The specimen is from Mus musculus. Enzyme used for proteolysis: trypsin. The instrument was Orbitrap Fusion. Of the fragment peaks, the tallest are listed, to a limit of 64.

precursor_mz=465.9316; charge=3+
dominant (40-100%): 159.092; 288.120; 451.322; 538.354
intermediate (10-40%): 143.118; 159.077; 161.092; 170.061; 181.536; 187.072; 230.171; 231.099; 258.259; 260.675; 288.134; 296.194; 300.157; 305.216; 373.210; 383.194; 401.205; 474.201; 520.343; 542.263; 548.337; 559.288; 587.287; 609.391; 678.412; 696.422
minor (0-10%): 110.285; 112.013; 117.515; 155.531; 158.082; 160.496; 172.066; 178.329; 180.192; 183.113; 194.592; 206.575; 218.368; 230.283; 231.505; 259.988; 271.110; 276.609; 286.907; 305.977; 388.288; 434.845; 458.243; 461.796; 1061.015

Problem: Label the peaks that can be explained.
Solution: 159.092 [imm W], 451.322 [y1], 538.354 [y2], 288.120 [internal TEG], 696.422 [y4], 305.216 [tag ion], 609.391 [y3], 159.077 [internal SA], 187.072 [internal EG], 231.099 [internal TE], 300.157 [internal EGL], 474.201 [b4], 559.288 [a5], 260.675 [y2-H2O^2], 296.194 [y3-H2O^2], 288.134 [b2], 587.287 [b5], 520.343 [y2-H2O], 401.205 [internal TEGL], 678.412 [y4-H2O], 461.796 [y6^2]

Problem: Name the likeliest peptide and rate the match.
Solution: WTEGLISASK[TMTpro]
Confidence: 0.99

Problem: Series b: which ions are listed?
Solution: b2, b4 and b5.

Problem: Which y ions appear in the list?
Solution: y1, y2, y3, y4 and y6.